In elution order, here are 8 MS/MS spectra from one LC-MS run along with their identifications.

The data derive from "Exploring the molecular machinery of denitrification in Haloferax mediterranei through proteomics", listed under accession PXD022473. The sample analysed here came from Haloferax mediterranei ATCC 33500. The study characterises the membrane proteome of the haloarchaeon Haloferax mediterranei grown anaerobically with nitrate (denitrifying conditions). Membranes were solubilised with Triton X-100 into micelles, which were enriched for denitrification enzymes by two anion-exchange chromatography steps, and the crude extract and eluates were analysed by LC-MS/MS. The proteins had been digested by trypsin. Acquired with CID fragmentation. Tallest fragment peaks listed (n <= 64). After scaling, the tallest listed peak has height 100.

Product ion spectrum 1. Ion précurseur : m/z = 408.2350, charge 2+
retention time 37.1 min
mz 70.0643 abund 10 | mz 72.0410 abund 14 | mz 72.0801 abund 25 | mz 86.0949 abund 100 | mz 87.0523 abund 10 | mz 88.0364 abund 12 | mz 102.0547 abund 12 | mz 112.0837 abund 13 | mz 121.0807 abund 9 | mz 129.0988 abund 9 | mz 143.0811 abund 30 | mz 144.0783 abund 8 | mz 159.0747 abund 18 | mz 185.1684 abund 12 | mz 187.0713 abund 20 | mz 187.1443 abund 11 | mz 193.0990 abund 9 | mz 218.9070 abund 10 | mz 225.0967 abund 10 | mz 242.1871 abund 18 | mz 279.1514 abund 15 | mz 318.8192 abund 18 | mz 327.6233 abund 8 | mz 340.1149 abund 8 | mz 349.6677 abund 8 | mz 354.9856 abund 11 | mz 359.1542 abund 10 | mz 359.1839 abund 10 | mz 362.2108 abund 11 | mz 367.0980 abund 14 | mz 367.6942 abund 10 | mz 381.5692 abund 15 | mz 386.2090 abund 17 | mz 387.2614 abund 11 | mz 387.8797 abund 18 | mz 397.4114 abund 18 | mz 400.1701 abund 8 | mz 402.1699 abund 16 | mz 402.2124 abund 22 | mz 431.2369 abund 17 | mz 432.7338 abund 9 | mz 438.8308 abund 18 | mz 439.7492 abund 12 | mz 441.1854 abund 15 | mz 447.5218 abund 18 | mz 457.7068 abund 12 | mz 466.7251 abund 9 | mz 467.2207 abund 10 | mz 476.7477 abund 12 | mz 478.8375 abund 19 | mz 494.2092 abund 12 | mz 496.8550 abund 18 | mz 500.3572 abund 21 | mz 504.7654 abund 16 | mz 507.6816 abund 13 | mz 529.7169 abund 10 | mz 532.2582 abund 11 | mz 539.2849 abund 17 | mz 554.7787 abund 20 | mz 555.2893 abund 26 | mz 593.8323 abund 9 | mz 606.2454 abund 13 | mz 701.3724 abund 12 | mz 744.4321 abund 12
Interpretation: ADELVIR (good, 85%)
Chemical formula: C35H62N10O12; Matched intensity: 21%; Protein: Inosine-5'-monophosphate dehydrogenase (guaB, I3R435); Location: 101-107; Organism: Haloferax mediterranei
Fragment matches:
* 72.08 = imm. V
* 86.09 = imm. L/I
* 102.05 = imm. E
* 159.07 = a2
* 187.07 = b2
* 500.36 = y4
* 744.43 = y6

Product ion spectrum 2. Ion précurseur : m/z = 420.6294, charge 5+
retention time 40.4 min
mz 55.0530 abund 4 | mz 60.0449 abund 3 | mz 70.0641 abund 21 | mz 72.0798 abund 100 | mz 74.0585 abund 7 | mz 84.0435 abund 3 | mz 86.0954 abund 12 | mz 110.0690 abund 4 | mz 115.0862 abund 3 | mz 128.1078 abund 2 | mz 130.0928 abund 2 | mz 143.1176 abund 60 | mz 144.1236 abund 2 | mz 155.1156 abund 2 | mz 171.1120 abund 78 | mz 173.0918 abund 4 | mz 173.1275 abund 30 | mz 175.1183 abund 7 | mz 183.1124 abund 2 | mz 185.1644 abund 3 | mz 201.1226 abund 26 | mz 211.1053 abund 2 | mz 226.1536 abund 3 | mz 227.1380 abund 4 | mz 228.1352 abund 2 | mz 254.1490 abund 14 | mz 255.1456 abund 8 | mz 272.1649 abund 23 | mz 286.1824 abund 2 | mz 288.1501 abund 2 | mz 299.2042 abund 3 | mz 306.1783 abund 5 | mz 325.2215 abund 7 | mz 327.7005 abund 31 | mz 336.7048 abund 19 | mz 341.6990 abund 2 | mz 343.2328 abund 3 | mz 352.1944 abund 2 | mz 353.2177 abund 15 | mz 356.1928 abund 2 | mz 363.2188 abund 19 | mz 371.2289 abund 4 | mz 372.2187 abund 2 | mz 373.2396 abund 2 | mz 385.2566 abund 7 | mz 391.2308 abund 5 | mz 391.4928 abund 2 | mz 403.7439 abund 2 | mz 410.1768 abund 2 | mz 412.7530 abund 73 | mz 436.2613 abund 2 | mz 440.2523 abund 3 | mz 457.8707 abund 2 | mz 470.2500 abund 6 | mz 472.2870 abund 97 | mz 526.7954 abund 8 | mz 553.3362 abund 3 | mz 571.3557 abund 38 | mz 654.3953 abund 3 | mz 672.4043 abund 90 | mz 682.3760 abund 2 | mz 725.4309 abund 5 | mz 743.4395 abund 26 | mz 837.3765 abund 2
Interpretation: TLHPEDGSPIIVEHGDKVR (good, 90%)
Chemical formula: C91H147N27O30; Matched intensity: 20%; Protein: Membrane protein (aniA, I3R6M2); Location: 259-277; Organism: Haloferax mediterranei
Fragment matches:
* 60.04 = imm. S
* 70.06 = imm. P
* 72.08 = imm. V
* 74.06 = a1
* 84.04 = imm. E-18
* 86.10 = imm. L/I
* 110.07 = imm. H
* 175.12 = y1
* 352.19 = b3
* 356.19 = y6^2+
* 385.26 = y3-17
* 410.18 = b8-18^2+
* 470.25 = y8^2+
* 526.80 = y9^2+
* 837.38 = b8

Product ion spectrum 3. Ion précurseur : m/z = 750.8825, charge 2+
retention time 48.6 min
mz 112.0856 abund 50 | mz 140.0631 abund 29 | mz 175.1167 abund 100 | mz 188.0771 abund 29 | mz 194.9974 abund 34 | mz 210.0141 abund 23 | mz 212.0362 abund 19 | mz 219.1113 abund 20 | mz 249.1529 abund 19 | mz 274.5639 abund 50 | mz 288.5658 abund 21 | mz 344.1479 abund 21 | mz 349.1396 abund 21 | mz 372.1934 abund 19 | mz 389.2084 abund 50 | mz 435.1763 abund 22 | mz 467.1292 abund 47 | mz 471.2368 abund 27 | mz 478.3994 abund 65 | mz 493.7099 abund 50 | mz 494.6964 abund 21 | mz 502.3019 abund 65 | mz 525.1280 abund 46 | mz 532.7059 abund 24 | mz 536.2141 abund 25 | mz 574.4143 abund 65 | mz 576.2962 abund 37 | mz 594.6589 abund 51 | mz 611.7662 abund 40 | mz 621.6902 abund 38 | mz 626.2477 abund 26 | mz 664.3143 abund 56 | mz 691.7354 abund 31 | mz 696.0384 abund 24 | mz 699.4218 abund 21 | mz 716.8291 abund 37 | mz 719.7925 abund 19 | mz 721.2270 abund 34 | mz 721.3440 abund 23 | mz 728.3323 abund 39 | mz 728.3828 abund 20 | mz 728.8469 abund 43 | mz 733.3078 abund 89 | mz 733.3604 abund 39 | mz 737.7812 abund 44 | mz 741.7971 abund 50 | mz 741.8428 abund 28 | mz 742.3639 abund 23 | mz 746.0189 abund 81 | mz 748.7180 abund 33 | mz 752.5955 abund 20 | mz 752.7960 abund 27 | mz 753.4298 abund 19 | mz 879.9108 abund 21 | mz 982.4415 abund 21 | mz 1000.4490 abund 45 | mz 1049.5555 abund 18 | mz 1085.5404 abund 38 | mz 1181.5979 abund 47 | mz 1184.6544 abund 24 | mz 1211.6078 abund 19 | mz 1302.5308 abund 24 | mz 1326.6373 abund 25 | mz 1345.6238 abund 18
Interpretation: RQWEQAAELVDR (good, 90%)
Chemical formula: C64H101N21O21; Matched intensity: 22%; Protein: Poly(3-hydroxyalkanoate) polymerase subunit PhaC (phaC, I3R9Z4); Location: 13-24; Organism: Haloferax mediterranei
Fragment matches:
* 112.09 = imm. R-17
* 175.12 = y1
* 372.19 = y3-17
* 389.21 = y3
* 471.24 = b3
* 502.30 = y4
* 664.31 = y11-17^2+
* 728.33 = b5
* 742.36 = precursor-17^2+
* 982.44 = b8-17
* 1211.61 = b10
* 1326.64 = b11

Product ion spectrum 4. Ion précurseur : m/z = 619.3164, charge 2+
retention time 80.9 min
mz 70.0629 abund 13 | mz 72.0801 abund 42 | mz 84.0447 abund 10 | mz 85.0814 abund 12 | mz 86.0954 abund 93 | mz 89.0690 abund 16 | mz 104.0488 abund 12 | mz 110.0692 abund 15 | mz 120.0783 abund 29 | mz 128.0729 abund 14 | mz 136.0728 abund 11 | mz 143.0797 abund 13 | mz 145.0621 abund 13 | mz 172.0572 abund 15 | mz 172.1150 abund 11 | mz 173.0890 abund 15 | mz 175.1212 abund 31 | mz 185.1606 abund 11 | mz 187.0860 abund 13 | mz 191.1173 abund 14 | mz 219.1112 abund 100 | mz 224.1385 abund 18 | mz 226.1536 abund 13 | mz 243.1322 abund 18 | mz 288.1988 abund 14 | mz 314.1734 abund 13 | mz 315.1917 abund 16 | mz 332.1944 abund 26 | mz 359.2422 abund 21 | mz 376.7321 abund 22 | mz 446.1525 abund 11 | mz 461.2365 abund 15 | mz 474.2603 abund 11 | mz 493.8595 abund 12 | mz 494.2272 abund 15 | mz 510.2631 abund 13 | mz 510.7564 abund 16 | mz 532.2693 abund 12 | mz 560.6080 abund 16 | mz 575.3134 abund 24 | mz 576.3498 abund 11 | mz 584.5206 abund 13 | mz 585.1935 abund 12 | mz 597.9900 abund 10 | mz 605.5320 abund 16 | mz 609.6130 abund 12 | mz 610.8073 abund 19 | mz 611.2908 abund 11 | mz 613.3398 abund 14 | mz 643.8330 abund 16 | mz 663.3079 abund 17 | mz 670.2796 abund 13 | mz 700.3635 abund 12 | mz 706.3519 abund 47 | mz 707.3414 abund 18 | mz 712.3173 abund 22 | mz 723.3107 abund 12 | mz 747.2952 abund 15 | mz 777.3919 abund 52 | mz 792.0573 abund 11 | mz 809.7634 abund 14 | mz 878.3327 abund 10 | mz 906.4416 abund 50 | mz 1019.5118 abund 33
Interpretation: FALEAMTDALR (firm, 99%)
Chemical formula: C54H88N14O17S; Matched intensity: 51%; Protein: SDR family oxidoreductase (yusZ4, I3R2E7); Location: 151-161; Organism: Haloferax mediterranei
Fragment matches:
* 84.04 = imm. E-18
* 86.10 = imm. L/I
* 120.08 = imm. F
* 175.12 = y1
* 191.12 = a2
* 219.11 = b2
* 243.13 = LE internal
* 288.20 = y2
* 332.19 = b3
* 359.24 = y3
* 461.24 = b4
* 474.26 = y4
* 510.26 = y9^2+
* 532.27 = b5
* 575.31 = y5
* 610.81 = precursor-17^2+
* 663.31 = b6
* 706.35 = y6
* 777.39 = y7
* 906.44 = y8
* 1019.51 = y9

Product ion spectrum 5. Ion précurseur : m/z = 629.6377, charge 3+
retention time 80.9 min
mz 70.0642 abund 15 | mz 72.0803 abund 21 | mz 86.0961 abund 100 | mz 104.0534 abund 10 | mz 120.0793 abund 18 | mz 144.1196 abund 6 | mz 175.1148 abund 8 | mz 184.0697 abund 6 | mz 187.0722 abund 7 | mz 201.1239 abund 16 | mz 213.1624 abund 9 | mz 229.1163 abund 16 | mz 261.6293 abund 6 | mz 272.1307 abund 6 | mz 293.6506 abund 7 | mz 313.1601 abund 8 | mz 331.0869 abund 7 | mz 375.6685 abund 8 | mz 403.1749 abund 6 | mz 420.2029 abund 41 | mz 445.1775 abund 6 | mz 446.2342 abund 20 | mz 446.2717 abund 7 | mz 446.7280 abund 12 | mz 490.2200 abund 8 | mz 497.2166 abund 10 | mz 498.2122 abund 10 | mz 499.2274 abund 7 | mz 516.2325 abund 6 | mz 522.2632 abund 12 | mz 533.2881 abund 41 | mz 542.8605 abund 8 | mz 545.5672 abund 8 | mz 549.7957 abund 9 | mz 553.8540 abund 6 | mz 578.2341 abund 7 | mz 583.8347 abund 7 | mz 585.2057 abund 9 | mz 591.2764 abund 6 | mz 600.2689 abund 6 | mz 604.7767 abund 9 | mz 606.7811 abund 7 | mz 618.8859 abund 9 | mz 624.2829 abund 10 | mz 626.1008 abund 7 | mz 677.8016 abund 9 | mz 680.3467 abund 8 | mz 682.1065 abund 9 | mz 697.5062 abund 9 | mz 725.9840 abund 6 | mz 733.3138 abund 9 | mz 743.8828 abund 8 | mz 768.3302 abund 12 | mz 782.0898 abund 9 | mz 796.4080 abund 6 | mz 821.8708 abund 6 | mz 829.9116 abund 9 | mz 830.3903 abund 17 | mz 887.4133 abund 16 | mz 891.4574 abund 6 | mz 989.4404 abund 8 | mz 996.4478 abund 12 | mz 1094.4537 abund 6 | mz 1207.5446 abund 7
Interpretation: LDGDVHIMDPNFLMNR (good, 90%)
Chemical formula: C81H127N23O25S2; Matched intensity: 53%
Fragment matches:
* 70.06 = imm. P
* 72.08 = imm. V
* 86.10 = imm. L/I
* 104.05 = imm. M
* 120.08 = imm. F
* 201.12 = a2
* 229.12 = b2
* 272.13 = y2-17
* 403.17 = y3-17
* 420.20 = y3
* 446.23 = y7^2+
* 497.22 = HIMD internal
* 533.29 = y4
* 677.80 = b12^2+
* 680.35 = y5
* 743.88 = y12^2+
* 887.41 = y15^2+
* 891.46 = y7
* 989.44 = y8-17
* 996.45 = b9
* 1207.54 = b11

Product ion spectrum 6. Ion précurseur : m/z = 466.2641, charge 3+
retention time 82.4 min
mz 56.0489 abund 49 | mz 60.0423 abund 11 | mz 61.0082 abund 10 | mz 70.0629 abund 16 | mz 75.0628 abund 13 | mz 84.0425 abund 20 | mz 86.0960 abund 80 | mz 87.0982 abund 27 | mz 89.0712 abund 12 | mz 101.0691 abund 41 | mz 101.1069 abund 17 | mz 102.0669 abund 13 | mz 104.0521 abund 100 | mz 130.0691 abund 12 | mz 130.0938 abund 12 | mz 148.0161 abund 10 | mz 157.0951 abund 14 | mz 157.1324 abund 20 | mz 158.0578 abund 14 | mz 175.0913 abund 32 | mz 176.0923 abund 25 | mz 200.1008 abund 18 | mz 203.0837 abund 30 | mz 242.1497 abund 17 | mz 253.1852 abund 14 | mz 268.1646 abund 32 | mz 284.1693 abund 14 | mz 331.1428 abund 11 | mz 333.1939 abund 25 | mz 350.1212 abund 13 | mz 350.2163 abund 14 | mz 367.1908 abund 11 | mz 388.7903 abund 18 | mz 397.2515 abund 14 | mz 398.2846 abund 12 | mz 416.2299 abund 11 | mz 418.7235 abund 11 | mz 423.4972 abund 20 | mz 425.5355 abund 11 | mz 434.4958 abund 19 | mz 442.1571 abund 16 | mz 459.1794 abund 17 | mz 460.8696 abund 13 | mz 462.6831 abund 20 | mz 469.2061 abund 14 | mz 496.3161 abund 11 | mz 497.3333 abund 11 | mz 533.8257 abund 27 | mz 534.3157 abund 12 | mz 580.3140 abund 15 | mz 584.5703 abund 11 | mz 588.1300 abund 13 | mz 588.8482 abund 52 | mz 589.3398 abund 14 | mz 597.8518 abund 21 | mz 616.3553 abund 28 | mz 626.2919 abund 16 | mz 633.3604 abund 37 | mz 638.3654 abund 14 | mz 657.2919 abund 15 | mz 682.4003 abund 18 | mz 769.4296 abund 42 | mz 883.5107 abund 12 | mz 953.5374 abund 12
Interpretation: MAQIALSWVLHK (firm, 99%)
Chemical formula: C65H105N17O15S; Matched intensity: 50%; Protein: Aldo/keto reductase (HFX_1244, I3R3Z7); Location: 265-276; Organism: Haloferax mediterranei
Fragment matches:
* 84.04 = imm. Q-17
* 86.10 = imm. L/I
* 101.07 = imm. Q
* 101.11 = imm. K
* 104.05 = imm. M
* 175.09 = a2
* 200.10 = AQ internal
* 203.08 = b2
* 242.15 = QI internal
* 284.17 = y2
* 331.14 = b3
* 333.19 = y5-17^2+
* 350.22 = VLH internal
* 397.25 = y3
* 496.32 = y4
* 533.83 = y9^2+
* 588.85 = y10-18^2+
* 589.34 = y10-17^2+
* 597.85 = y10^2+
* 633.36 = y11^2+
* 682.40 = y5
* 769.43 = y6
* 953.54 = y8

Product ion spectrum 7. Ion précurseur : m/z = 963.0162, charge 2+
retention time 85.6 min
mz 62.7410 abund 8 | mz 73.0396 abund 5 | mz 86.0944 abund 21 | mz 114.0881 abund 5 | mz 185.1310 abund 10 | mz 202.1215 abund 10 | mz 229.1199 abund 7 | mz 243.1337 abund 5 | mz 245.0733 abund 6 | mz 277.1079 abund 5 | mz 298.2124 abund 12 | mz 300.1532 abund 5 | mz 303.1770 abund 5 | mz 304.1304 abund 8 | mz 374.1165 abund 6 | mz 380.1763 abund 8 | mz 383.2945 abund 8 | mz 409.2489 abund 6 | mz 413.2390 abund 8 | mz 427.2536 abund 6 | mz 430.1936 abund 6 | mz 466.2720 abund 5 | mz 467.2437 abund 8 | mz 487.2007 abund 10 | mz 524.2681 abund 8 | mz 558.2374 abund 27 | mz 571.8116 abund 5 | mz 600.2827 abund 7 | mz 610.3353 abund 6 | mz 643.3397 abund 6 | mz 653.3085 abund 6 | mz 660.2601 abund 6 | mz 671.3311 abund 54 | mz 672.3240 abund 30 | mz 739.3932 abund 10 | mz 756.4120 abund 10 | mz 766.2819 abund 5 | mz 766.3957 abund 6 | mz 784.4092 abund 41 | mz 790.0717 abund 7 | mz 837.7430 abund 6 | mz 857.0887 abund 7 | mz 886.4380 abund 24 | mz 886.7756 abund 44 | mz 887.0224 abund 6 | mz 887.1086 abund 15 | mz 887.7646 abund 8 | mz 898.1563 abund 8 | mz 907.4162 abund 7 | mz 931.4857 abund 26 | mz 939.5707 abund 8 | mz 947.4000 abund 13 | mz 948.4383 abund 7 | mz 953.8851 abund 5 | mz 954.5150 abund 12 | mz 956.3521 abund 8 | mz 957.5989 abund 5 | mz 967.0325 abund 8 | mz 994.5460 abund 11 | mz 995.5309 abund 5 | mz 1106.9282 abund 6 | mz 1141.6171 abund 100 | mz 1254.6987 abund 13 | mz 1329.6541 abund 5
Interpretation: LAIDEELPLPTESTIAGR (good, 90%)
Chemical formula: C84H141N21O30; Matched intensity: 47%
Fragment matches:
* 86.09 = imm. L/I
* 185.13 = b2
* 229.12 = ID internal
* 243.13 = EL internal
* 298.21 = b3
* 300.15 = AID internal
* 303.18 = y3
* 374.12 = DEE internal
* 413.24 = b4
* 487.20 = IDEE internal
* 524.27 = b5-18
* 653.31 = b6-18
* 671.33 = b6
* 756.41 = a7
* 766.40 = b7-18
* 784.41 = b7
* 931.49 = y9
* 994.55 = b9
* 1141.62 = y11
* 1254.70 = y12

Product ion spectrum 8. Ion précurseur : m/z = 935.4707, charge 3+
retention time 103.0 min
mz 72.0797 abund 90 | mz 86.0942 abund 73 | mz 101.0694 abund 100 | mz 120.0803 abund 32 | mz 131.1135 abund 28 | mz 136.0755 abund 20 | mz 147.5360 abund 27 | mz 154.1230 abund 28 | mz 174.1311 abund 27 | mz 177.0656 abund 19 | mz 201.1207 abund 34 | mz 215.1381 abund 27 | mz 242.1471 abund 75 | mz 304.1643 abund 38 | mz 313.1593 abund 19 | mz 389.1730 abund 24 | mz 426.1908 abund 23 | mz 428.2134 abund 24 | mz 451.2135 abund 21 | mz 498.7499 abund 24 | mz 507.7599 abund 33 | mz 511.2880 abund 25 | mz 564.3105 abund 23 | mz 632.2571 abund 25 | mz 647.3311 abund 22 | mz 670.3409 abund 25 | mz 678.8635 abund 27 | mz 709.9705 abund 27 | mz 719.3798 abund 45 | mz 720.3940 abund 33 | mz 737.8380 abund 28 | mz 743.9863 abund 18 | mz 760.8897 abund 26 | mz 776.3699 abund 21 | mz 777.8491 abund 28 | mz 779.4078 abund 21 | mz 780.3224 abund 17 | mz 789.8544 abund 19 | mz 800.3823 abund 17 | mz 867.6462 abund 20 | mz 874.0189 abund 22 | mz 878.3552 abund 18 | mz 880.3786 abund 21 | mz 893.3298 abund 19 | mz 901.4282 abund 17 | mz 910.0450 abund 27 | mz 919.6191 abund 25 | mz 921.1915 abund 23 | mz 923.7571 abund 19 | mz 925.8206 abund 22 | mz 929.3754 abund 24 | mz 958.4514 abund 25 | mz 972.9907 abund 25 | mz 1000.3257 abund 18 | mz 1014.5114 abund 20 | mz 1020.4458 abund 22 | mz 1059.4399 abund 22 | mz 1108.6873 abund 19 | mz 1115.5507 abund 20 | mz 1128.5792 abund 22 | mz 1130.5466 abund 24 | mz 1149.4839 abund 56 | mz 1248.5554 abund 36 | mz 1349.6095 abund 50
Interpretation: IQSEDVQTLLQTVTVEEDEELTER (good, 90%)
Chemical formula: C117H194N30O49; Matched intensity: 35%; Protein: 2-methylcitrate dehydratase (prpD, I3R9U2); Location: 346-369; Organism: Haloferax mediterranei
Fragment matches:
* 72.08 = imm. V
* 86.09 = imm. L/I
* 101.07 = imm. Q
* 242.15 = b2
* 304.16 = y2
* 647.33 = y5
* 776.37 = y6
* 800.38 = b7
* 901.43 = b8
* 1014.51 = b9
* 1020.45 = y8
* 1149.48 = y9
* 1248.56 = y10
* 1349.61 = y11